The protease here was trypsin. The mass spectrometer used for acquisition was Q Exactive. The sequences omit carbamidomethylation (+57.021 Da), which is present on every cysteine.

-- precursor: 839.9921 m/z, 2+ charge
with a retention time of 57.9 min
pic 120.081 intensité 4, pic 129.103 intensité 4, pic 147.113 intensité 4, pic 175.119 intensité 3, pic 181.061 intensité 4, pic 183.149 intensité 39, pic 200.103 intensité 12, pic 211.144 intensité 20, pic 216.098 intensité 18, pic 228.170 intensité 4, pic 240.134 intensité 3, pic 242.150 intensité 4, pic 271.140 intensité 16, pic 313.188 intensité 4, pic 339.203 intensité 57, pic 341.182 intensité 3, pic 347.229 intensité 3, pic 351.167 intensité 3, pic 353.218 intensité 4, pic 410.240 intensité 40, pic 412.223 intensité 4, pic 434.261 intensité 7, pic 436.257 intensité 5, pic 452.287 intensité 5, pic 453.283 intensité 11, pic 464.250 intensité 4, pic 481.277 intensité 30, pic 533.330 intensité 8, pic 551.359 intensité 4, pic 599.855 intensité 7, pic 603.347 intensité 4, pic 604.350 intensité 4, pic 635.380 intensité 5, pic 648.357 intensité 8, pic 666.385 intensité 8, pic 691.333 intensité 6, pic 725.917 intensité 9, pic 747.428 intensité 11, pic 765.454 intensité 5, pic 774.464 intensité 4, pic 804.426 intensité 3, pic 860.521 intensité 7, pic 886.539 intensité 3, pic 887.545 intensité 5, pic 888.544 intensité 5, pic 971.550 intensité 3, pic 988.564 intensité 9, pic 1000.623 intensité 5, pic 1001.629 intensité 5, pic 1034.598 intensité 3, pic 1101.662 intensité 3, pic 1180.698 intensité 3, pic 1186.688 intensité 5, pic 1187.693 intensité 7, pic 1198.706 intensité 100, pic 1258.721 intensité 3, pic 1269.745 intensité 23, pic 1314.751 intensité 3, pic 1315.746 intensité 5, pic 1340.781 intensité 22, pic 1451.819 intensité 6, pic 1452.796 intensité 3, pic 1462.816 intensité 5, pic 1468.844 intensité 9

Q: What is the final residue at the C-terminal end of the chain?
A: Residue: lysine (K).

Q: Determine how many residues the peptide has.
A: Peptide length = 16 residues.

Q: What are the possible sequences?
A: PIQAAPIQIVDVSSLK
P(correct): 99%
Runners-up: none close

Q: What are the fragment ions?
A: [(129.103, "y1-H2O"), (147.113, "y1"), (183.149, "a2"), (200.103, "internal-QA"), (211.144, "b2"), (240.134, "internal-AAP"), (242.150, "internal-IQ"), (271.140, "internal-QAA"), (313.188, "internal-IQA"), (339.203, "b3"), (347.229, "y3"), (353.218, "internal-AAPI"), (410.240, "b4"), (434.261, "y4"), (452.287, "internal-PIQI"), (453.283, "a5"), (464.250, "b5-NH3"), (481.277, "b5"), (533.330, "y5"), (551.359, "internal-PIQIV"), (599.855, "y11(2+)"), (635.380, "y12(2+)"), (648.357, "y6"), (666.385, "internal-PIQIVD"), (725.917, "y14-H2O(2+)"), (747.428, "y7"), (971.550, "y9-NH3"), (988.564, "y9"), (1101.662, "y10"), (1180.698, "y11-H2O"), (1198.706, "y11"), (1269.745, "y12"), (1314.751, "b13-H2O"), (1340.781, "y13"), (1451.819, "y14-NH3"), (1468.844, "y14")]

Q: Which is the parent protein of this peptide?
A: RNA chaperone ProQ (proQ, Q7N3N2), residues 179 to 194.

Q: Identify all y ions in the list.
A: y1, y3, y4, y5, y6, y7, y9, y10, y11, y12, y13 and y14.

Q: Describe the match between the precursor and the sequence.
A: +1.9 ppm, based on a calculated m/z of 839.9905.

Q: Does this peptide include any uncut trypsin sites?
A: None present.